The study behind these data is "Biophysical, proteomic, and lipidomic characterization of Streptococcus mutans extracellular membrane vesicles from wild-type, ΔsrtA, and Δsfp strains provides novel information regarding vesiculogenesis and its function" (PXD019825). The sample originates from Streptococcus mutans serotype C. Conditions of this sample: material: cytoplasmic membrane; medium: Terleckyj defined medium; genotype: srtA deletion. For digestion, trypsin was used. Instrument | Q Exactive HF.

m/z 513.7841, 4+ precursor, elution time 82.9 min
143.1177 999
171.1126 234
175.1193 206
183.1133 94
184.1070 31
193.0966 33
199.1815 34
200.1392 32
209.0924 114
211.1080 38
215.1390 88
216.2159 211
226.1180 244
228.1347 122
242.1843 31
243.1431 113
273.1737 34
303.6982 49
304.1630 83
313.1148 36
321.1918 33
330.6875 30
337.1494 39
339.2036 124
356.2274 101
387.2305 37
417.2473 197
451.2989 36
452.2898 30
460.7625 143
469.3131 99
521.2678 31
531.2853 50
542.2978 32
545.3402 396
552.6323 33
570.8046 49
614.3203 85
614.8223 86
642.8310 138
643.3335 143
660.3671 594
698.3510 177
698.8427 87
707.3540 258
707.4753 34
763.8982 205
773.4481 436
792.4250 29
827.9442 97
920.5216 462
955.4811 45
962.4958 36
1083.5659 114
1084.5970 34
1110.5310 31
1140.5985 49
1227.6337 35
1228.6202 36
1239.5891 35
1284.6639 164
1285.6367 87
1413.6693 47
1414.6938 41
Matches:
* GLLNKIEGSGYFLDKIER - 99%
Mods: none | Elemental formula: C93H150N24O28 | Error: +1.0 ppm | Share of listed intensity explained: 76% | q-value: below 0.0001 | Taxon: Streptococcus mutans | Measured neutral mass: 2051.107 Da
Fragment ions: 143.1177 [a2], 660.3671 [y5], 920.5216 [y7], 773.4481 [y6], 545.3402 [y4], 707.3540 [y12^2+], 171.1126 [b2], 175.1193 [y1], 763.8982 [y13^2+], 417.2473 [y3], 698.3510 [y12-H2O^2+], 1284.6639 [y11], 460.7625 [y7^2+], 643.3335 [y5-NH3], 642.8310 [y11^2+], 228.1347 [int LN], 243.1431 [int NK], 356.2274 [int LNK], 469.3131 [int LLNK], 827.9442 [y14^2+], 698.8427 [y12-NH3^2+], 614.8223 [y10^2+ 13C], 614.3203 [y10^2+], 304.1630 [y2], 570.8046 [y9^2+], 1140.5985 [y9], 387.2305 [y6^2+], 1227.6337 [y10], 273.1737 [y4^2+], 200.1392 [int LN-CO], 542.2978 [y8^2+], 242.1843 [int KI], 330.6875 [y5^2+]